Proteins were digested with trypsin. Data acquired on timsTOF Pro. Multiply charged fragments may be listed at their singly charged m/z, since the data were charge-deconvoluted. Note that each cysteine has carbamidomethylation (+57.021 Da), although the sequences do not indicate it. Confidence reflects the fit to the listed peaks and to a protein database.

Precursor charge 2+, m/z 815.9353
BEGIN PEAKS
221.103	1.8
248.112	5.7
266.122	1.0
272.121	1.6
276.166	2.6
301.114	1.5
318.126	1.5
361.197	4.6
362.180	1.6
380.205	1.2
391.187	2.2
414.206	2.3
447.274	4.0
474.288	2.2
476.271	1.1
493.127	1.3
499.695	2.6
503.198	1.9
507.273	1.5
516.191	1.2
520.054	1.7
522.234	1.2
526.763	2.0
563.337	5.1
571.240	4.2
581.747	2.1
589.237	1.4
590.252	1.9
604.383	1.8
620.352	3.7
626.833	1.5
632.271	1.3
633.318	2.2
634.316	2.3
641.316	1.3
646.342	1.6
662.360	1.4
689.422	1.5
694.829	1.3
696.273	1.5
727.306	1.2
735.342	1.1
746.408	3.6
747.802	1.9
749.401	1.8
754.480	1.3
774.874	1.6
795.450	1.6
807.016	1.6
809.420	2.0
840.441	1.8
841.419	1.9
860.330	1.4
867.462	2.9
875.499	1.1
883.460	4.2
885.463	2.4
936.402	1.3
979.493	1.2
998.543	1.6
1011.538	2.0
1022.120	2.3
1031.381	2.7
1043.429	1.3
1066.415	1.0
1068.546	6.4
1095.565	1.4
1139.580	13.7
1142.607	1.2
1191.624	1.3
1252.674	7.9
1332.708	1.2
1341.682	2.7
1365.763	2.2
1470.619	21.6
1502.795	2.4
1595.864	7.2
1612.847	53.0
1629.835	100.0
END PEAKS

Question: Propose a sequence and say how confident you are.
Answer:
  QHIIAGQHILEDTR (prob. 99%)

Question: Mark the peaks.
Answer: 1139.580 = y_10, 1252.674 = y_11, 1068.546 = y_9, 248.112 = b_2-H2O, 563.337 = b_5, 361.197 = b_3-H2O, 883.460 = y_7, 620.352 = b_6, 746.408 = y_6, 867.462 = b_8-H2O, 276.166 = y_2, 885.463 = b_8, 1502.795 = y_13, 633.318 = y_5, 1365.763 = y_12, 474.288 = b_4-H2O, 391.187 = y_3, 1011.538 = y_8, 998.543 = b_9, 362.180 = b_3-NH3, 626.833 = y_11 2+, 266.122 = b_2

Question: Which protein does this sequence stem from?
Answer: Stabilin-1 (STAB1, Q9NY15), residues 423 to 436.

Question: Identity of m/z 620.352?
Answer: The m/z 620.352 peak is b_6, meaning the first 6 residues (QHIIAG), charge 1+.

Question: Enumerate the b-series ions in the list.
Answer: b2, b5, b6, b8 and b9.

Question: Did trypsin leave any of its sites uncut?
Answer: No, none.